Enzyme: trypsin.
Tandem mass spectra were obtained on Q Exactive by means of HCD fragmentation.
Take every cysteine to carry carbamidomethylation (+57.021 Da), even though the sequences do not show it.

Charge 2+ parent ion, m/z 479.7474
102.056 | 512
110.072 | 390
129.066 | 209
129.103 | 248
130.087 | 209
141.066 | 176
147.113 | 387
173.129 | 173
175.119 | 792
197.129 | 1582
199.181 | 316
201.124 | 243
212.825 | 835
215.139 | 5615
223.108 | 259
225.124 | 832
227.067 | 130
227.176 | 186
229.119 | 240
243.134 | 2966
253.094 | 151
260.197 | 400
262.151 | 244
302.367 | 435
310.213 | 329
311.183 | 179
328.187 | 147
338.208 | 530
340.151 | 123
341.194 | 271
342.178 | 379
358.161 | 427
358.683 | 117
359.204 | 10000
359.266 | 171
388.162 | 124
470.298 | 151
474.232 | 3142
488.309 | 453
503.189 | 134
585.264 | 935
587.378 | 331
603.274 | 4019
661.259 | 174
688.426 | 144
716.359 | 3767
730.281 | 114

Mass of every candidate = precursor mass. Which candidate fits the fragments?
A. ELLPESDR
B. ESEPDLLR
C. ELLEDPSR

C = ELLEDPSR.

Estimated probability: 99%
Marked peaks: 175.119: y1 +R, 262.151: y2 +S, 359.204: y3 +P, 474.232: y4 +D, 603.274: y5 +E, 716.359: y6 +L, 358.683: y6(2+), 243.134: b2 +EL, 341.194: y3-H2O, 342.178: y3-NH3, 585.264: y5-H2O, 225.124: b2-H2O, 338.208: b3-H2O, 102.056: a1, 215.139: a2, 199.181: int LL-CO, 227.176: int LL, 340.151: int LED-H2O, 358.161: int LED